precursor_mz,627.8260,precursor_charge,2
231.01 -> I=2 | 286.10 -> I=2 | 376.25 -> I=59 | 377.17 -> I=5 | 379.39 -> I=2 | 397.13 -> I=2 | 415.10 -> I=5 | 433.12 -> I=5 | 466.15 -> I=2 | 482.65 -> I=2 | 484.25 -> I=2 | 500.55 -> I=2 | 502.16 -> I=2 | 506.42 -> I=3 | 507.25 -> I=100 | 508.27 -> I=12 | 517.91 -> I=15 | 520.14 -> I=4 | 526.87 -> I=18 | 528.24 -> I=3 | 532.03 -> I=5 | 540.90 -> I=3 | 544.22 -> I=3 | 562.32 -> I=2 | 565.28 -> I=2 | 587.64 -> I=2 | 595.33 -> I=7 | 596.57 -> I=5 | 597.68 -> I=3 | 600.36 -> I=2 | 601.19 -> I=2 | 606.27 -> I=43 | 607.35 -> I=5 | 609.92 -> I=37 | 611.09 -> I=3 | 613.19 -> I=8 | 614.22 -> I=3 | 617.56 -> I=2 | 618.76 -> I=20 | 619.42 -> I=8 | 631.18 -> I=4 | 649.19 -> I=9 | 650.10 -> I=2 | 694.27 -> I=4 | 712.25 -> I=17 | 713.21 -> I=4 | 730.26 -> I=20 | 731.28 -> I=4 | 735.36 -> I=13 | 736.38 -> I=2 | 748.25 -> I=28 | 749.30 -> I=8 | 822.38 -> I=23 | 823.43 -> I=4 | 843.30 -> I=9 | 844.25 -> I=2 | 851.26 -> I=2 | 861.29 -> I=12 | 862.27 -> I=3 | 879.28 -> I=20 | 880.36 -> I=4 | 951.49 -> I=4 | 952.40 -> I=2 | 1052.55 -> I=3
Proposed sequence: TTTESEVMK(tmt)
Confidence: near certain, 99%
Alternatives: nothing close
PTMs: a TMT 6/10/11-plex tag on K9 | Elemental formula: C49[13C]4H92N11[15N]O20S | Theoretical neutral mass: 1253.6376 Da | Precursor error: -0.1 ppm | Share of listed intensity explained: 75% | Cleavages seen: 7 of 8 | From protein: C-1-tetrahydrofolate synthase, cytoplasmic (MTHFD1, P11586) | Location: 75-83 | Organism: Homo sapiens | Neutral mass: 1253.637 Da | Order not shown by the fragments: none
What each peak is:
y1: 376.25
y2: 507.25
y3: 606.27
y4: 735.36
y5: 822.38
y6: 951.49
y7: 1052.55
y7^2+: 526.87
b4: 433.12
b5: 520.14
b6: 649.19
b7: 748.25
b8: 879.28
y7-H2O^2+: 517.91
b3-H2O: 286.10
b4-H2O: 415.10
b5-H2O: 502.16
b6-H2O: 631.18
b7-H2O: 730.26
b8-H2O: 861.29
precursor-H2O^2+: 618.76
y1 iso1: 377.17
y2 iso1: 508.27
y3 iso1: 607.35
b6 iso1: 650.10
b7-H2O iso1: 731.28
y4 iso1: 736.38
b7 iso1: 749.30
y5 iso1: 823.43
b8-H2O iso1: 862.27
b8 iso1: 880.36
y6 iso1: 952.40

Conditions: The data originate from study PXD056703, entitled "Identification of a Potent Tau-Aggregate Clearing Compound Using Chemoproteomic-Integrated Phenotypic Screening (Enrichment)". This sample is of Homo sapiens origin. Sample details: strain: SH-SY5Y; material: cell lysate; extract: streptavidin enrichment of probe-labelled proteins. Cleavage enzyme: trypsin. Instrument used: Orbitrap Fusion Lumos. Fragmentation used: CID. Fragment masses are of low resolution, good to about 0.5 m/z.